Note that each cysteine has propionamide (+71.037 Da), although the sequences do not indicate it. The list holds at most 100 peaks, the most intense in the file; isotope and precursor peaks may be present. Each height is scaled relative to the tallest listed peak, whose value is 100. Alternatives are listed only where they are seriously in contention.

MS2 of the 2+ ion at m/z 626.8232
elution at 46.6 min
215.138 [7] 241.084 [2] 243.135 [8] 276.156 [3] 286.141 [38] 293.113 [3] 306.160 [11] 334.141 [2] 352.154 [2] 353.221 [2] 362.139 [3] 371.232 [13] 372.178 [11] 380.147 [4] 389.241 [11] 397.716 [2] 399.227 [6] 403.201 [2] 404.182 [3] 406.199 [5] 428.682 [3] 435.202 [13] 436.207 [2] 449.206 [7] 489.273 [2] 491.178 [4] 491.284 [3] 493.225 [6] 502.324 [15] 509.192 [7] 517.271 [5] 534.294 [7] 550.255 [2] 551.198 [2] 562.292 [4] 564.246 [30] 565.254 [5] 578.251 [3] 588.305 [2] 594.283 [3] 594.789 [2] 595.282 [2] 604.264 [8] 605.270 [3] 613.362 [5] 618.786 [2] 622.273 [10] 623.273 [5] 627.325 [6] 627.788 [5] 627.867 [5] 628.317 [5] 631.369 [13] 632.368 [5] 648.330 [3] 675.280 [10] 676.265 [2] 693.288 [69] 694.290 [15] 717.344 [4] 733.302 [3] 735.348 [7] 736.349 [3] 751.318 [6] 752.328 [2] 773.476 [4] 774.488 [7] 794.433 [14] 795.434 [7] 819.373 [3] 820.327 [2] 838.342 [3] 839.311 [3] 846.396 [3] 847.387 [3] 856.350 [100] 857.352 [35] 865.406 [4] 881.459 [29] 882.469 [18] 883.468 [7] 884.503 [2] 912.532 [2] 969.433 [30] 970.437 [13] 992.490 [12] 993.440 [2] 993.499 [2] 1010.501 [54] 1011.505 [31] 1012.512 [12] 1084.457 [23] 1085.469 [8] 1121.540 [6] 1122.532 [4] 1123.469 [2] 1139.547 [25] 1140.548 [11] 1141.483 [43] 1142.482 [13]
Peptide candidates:
1) LEESYELIEK (0.99)
Molecular formula: C56H89N11O21; Calculated monoisotopic mass: 1251.6234 Da; Error: +6.7 ppm; Bond coverage: 8 of 9; From protein: Phospholipid-transporting ATPase IA (ATP8A1, Q9Y2Q0); Residues: 640-649; Species: Homo sapiens; Neutral mass: 1251.632 Da; Residues whose order the peaks leave open: E9-K10
Peak assignments: 1010.501 is y8 | 1011.505 is y8 isotope | 881.459 is y7 | 1139.547 is y9 | 882.469 is y7 isotope | 502.324 is y4 | 794.433 is y6 | 371.232 is y3-H2O | 631.369 is y5 | 1012.512 is y8 2nd isotope | 992.490 is y8-H2O | 389.241 is y3 | 1140.548 is y9 isotope | 372.178 is b3 | 622.273 is b5 | 604.264 is b5-H2O | 243.135 is b2 | 215.138 is a2 | 509.192 is internal-EESY | 883.468 is y7 2nd isotope | 795.434 is y6 isotope | 1121.540 is y9-H2O | 751.318 is b6 | 623.273 is b5 isotope | 406.199 is internal-YEL | 613.362 is y5-H2O | 632.368 is y5 isotope | 380.147 is internal-ESY | 276.156 is y2 | 733.302 is b6-H2O | 846.396 is b7-H2O | 594.283 is a5 | 605.270 is b5-H2O isotope | 752.328 is b6 isotope | 993.499 is y8-H2O isotope | 397.716 is y6^2
Looks chimeric with: LGDLYEEEMR/2 at m/z 627.79, with 286.141 is b3 | 306.160 is y2 | 399.227 is b4 | 435.202 is y3 | 562.292 is b5 | 564.246 is y4 | 693.288 is y5 | 856.350 is y6 | 969.433 is y7 | 1084.457 is y8 | 1141.483 is y9

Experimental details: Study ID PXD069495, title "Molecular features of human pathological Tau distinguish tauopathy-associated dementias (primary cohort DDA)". Source species: Homo sapiens. The proteins had been digested by trypsin. The mass spectrometer used for acquisition was timsTOF Pro.